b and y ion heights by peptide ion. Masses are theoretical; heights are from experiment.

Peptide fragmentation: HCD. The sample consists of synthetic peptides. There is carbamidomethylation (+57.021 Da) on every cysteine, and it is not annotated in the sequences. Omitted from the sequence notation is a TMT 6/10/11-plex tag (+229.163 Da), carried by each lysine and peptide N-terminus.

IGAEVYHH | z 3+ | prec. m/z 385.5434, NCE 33
156.077 : 67.0 (y1)
228.603 : 7.0 (y3²⁺)
278.137 : 3.0 (y4²⁺)
293.136 : 23.0 (y2)
343.254 : 21.0 (b1)
400.276 : 93.0 (b2)
456.199 : 28.0 (y3)
471.313 : 100.0 (b3)
555.267 : 13.0 (y4)
600.355 : 72.0 (b4)
684.310 : 3.0 (y5)
699.424 : 2.0 (b5)

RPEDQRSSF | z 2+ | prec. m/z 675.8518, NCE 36
166.086 : 3.0 (y1)
253.118 : 2.0 (y2)
364.200 : 5.0 (b4²⁺)
386.271 : 26.0 (b1)
496.251 : 3.0 (y4)
506.280 : 9.0 (b6²⁺)
593.312 : 7.0 (b8²⁺)
612.367 : 8.0 (b3)
624.310 : 93.0 (y5)
727.394 : 100.0 (b4)
739.337 : 8.0 (y6)
855.452 : 3.0 (b5)
965.432 : 46.0 (y8)

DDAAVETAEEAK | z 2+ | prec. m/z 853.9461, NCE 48
345.197 : 31.0 (b1)
376.276 : 15.0 (y1)
447.313 : 11.0 (y2)
460.224 : 100.0 (b2)
531.261 : 43.0 (b3)
576.355 : 3.0 (y3)
602.298 : 38.0 (b4)
701.367 : 11.0 (b5)
705.398 : 2.0 (y4)
776.435 : 1.0 (y5)
830.409 : 7.0 (b6)
931.457 : 2.0 (b7)

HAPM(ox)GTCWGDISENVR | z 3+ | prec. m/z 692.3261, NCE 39
175.119 : 25.0 (y1)
184.118 : 1.0 (b1²⁺)
219.637 : 6.0 (b2²⁺)
268.163 : 22.0 (b3²⁺)
274.187 : 5.0 (y2)
341.681 : 34.0 (b4²⁺)
367.229 : 43.0 (b1)
370.192 : 16.0 (b5²⁺)
388.230 : 17.0 (y3)
420.715 : 5.0 (b6²⁺)
438.266 : 100.0 (b2)
500.731 : 3.0 (b7²⁺)
517.273 : 10.0 (y4)
535.319 : 4.0 (b3)
604.305 : 36.0 (y5)
679.795 : 2.0 (b10²⁺)
682.354 : 7.0 (b4)
717.389 : 47.0 (y6)
739.376 : 4.0 (b5)
832.416 : 17.0 (y7)
840.424 : 4.0 (b6)
889.437 : 57.0 (y8)
1000.454 : 2.0 (b7)
1075.517 : 21.0 (y9)
1235.547 : 7.0 (y10)
1393.616 : 1.0 (y12)